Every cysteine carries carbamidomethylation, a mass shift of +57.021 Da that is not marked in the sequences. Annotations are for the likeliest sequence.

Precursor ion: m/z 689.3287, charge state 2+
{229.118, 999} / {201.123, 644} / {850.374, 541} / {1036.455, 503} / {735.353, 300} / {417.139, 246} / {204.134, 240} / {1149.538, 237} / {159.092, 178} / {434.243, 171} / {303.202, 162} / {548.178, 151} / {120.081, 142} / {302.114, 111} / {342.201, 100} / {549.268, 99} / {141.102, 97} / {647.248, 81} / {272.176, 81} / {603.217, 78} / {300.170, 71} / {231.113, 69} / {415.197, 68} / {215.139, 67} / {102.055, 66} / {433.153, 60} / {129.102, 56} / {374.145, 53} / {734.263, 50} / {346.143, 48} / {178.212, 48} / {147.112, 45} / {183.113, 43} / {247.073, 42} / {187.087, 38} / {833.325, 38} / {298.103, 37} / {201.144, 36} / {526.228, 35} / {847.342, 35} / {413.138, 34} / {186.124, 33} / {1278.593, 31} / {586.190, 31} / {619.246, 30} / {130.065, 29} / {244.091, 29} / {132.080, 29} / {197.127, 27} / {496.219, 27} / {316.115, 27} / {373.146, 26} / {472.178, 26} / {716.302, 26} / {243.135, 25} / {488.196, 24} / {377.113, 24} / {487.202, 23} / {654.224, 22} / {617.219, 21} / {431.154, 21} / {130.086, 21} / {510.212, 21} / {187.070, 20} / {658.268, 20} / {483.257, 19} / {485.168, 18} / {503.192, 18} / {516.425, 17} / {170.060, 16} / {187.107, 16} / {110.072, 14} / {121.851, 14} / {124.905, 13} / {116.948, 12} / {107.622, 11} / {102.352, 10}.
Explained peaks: y1 +K = 147.112, y2 +G = 204.134, y3 +V = 303.202, y4 +M = 434.243, y5 +D = 549.268, y6 +W = 735.353, y7 +D = 850.374, y8 +W = 1036.455, y9 +L = 1149.538, b2 +VE = 229.118, b3 +L = 342.201, y1-18 = 129.102, y1-17 = 130.086, y2-18 = 186.124, y2-17 = 187.107, y8-17^2 = 510.212, a2 = 201.123, internal-EL-28 = 215.139, internal-EL = 243.135, internal-DM = 247.073, internal-LW-28 = 272.176, internal-LW = 300.170, internal-WD = 302.114, internal-DMV = 346.143, internal-LWD = 415.197, internal-DWD = 417.139, internal-WDM = 433.153, internal-WDW = 488.196, internal-DWDM = 548.178, internal-WDWD = 603.217, immonium E = 102.055, immonium W = 159.092
Best candidate: VELWDWDMVGK [confident, 99%]
Modifications: none
Share of listed intensity explained: 79%
Cleavages seen: 9 of 10
Measured neutral mass: 1376.643 Da
Residues the ladder does not order: V1-E2

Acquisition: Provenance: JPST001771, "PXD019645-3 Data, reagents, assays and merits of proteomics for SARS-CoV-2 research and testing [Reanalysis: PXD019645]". The sample: material: cells. The proteins underwent trypsin digestion. The mass spectrometer was Orbitrap Fusion Lumos.